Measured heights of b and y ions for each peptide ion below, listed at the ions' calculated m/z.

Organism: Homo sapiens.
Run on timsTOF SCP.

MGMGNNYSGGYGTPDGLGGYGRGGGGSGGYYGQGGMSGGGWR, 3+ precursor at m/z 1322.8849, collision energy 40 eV
532.263 [45] "y_5"
605.217 [35] "b_6"
619.295 [35] "y_6"
768.280 [36] "b_7"
902.876 [100] "y_20++"
969.355 [39] "b_10"
1009.438 [67] "y_22++"
1049.458 [27] "y_11"

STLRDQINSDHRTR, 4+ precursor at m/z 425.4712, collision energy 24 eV
276.167 [19] "y_2"
285.167 [100] "y_4++"
342.680 [18] "y_5++"
386.196 [33] "y_6++"
432.268 [17] "y_3"
443.218 [65] "y_7++"
458.272 [8] "b_4"
499.760 [20] "y_8++"
508.262 [19] "b_9++"
563.789 [19] "y_9++"
569.327 [16] "y_4"
573.299 [22] "b_5"
621.303 [15] "y_10++"
634.305 [9] "b_11++"
684.354 [8] "y_5"
699.353 [2] "y_11++"
701.358 [25] "b_6"
712.355 [8] "b_12++"
771.386 [16] "y_6"
814.442 [12] "b_7"
998.513 [9] "y_8"

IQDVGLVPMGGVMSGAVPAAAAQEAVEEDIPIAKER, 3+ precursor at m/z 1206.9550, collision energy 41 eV
357.177 [20] "b_3"
456.245 [37] "b_4"
513.267 [24] "b_5"
616.378 [18] "y_5"
626.351 [48] "b_6"
685.370 [31] "y_12++"
713.430 [25] "y_6"
725.419 [100] "b_7"
822.472 [17] "b_8"
826.515 [18] "y_7"
1004.521 [20] "y_19++"
1010.534 [24] "b_10"
1054.055 [33] "y_20++"
1067.555 [23] "b_11"
1089.574 [13] "y_21++"

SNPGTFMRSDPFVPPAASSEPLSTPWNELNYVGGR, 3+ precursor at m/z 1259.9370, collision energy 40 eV
289.162 [61] "y_3"
333.172 [75] "y_6++"
551.294 [47] "y_5"
652.823 [100] "y_11++"
665.337 [95] "y_6"
718.835 [45] "b_13++"
778.421 [62] "y_7"
815.888 [10] "b_15++"
851.406 [80] "b_16++"
851.931 [46] "y_15++"
1021.506 [31] "y_9"
1038.478 [57] "b_20++"
1093.473 [54] "b_10"
1171.574 [44] "y_22++"
1221.108 [37] "y_23++"
1337.594 [23] "b_12"
1436.663 [49] "b_13"

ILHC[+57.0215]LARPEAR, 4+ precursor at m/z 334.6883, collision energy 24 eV
246.156 [100] "y_2"
350.198 [77] "y_6++"
406.741 [78] "y_7++"
472.251 [19] "y_4"
486.756 [70] "y_8++"
555.285 [90] "y_9++"
699.390 [28] "y_6"
961.540 [65] "b_8"

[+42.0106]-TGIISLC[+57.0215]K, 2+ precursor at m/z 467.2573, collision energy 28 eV
307.143 [49] "y_2"
420.228 [79] "y_3"
507.260 [79] "y_4"
620.344 [100] "y_5"
627.371 [43] "b_6"
733.428 [35] "y_6"

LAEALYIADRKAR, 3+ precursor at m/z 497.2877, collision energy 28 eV
314.171 [100] "b_3"
374.251 [46] "y_3"
385.208 [30] "b_4"
415.254 [44] "y_7++"
496.785 [65] "y_8++"
530.352 [32] "y_4"
553.327 [35] "y_9++"
588.846 [17] "y_10++"
645.379 [43] "y_5"
653.367 [28] "y_11++"
658.372 [19] "b_12++"
688.886 [65] "y_12++"
829.500 [25] "y_7"
992.564 [20] "y_8"